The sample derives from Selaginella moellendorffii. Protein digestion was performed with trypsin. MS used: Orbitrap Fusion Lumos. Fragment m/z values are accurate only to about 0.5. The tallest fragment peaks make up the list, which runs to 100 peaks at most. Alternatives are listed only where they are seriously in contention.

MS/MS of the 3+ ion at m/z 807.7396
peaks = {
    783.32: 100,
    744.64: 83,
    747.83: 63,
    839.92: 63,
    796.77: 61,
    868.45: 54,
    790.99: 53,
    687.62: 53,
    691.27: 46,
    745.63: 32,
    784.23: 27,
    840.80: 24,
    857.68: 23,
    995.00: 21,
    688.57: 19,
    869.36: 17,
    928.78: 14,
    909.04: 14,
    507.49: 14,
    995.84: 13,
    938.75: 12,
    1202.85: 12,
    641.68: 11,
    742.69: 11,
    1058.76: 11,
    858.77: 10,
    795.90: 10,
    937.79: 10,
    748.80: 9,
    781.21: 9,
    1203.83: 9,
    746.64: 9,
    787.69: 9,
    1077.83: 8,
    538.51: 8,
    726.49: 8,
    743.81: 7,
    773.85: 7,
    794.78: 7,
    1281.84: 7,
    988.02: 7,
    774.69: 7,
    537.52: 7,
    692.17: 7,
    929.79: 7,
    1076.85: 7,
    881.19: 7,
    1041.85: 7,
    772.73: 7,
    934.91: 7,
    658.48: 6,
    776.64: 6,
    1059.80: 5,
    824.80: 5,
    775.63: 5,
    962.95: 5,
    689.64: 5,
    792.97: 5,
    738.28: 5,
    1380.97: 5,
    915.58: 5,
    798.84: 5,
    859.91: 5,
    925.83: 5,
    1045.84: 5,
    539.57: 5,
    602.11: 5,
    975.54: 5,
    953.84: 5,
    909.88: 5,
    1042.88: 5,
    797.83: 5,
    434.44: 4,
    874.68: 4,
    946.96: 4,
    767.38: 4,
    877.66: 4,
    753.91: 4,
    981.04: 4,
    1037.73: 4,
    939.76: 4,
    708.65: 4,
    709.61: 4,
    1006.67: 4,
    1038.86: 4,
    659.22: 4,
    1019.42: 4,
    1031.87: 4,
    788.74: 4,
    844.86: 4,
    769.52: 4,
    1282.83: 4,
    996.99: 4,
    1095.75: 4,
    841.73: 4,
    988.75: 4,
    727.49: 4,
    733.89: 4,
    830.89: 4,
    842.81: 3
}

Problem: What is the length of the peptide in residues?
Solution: It contains 24 residues.

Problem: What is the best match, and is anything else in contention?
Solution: M[Oxidation]PYVPGFESAGEVIAIGPGVTDAK (prob. 0.98)

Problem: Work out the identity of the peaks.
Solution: y4 at 434.44 | b4 at 507.49 | b12 2+ at 641.68 | y7 at 687.62 | y7 iso1 at 688.57 | b13 2+ at 691.27 | y8 at 744.64 | y8 iso1 at 745.63 | b14 2+ at 747.83 | b15 2+ at 783.32 | y9 at 857.68 | y9 iso1 at 858.77 | y18 2+ at 881.19 | y10 at 928.78 | y10 iso1 at 929.79 | b9-H2O at 1006.67 | y11 at 1041.85 | y11 iso1 at 1042.88 | b10 at 1095.75 | b12 at 1281.84 | b12 iso1 at 1282.83

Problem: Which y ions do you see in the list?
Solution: y4, y7, y8, y9, y10, y11 and y18.